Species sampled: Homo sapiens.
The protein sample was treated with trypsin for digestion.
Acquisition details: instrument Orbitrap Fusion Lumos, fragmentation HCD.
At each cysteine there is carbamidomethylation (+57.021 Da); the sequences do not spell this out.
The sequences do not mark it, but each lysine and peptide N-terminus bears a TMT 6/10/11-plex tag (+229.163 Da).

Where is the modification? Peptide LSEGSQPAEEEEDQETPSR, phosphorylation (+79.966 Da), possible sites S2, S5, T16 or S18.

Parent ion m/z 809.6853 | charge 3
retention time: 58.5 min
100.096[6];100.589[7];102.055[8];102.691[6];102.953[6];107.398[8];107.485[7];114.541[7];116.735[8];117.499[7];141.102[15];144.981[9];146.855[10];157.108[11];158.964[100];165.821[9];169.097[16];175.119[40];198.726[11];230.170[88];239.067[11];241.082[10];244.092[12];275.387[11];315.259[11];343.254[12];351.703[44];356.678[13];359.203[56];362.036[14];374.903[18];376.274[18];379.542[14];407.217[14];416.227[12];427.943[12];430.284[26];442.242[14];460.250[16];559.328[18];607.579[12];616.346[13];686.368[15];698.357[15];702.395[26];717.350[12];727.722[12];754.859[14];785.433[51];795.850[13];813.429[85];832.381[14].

The site that agrees with b2 at 430.284, b3 at 559.328 and b4 at 616.346 is S5 and not S2. What is seen for y4 at 460.250, y6 at 717.350 and y7 at 832.381 fits S5 and does not fit T16. A fit to y3 at 359.203, y4 at 460.250 and y7 at 832.381 is obtained with S5 and not with S18. S5 is the modified position, so the peptide reads LSEGS[Phospho]QPAEEEEDQETPSR.

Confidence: firm
Assigned peaks: 102.055 = Imm-E | 157.108 = y1-H2O | 175.119 = y1 | 230.170 = intact tag | 315.259 = a1 | 343.254 = b1 | 359.203 = y3 | 430.284 = b2 | 442.242 = y4-H2O | 460.250 = y4 | 559.328 = b3 | 616.346 = b4 | 717.350 = y6 | 813.429 = b6-H3PO4 | 832.381 = y7